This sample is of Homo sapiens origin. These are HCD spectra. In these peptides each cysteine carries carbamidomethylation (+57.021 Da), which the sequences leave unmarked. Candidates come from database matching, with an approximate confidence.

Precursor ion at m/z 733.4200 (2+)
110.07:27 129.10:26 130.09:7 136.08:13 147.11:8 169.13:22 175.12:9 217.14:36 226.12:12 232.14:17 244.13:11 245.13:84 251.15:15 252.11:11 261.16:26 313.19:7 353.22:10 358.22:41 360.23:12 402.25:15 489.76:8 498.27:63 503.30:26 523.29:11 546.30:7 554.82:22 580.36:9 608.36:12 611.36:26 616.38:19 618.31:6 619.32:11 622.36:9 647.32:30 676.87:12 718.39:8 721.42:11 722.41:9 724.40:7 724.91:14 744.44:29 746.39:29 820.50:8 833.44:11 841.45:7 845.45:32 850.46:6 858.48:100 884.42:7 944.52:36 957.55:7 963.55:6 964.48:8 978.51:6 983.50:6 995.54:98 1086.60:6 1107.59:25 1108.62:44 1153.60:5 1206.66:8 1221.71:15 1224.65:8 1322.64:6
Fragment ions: immonium H 110.07 | y1 175.12 | a2 217.14 | y2 232.14 | b2 245.13 | LH internal 251.15 | HN internal 252.11 | b3 358.22 | y4 402.25 | y9-NH3++ 489.76 | y9++ 498.27 | y5 503.30 | y10-NH3++ 546.30 | y10++ 554.82 | a5 580.36 | b5 608.36 | y11++ 611.36 | y6 616.38 | y12++ 676.87 | b6 722.41 | precursor-NH3++ 724.91 | y7 744.44 | b7-NH3 833.44 | y8-NH3 841.45 | b7 850.46 | y8 858.48 | b8 963.55 | y9-NH3 978.51 | y9 995.54 | y10 1108.62 | y11 1221.71
Best match: LMILHNQITGIGR 0.99
Theoretical neutral mass: 1464.8235 Da
Mass error: +1.3 ppm
Intensity explained: 65%
Bond coverage: 11 of 12
Precursor neutral mass: 1464.825 Da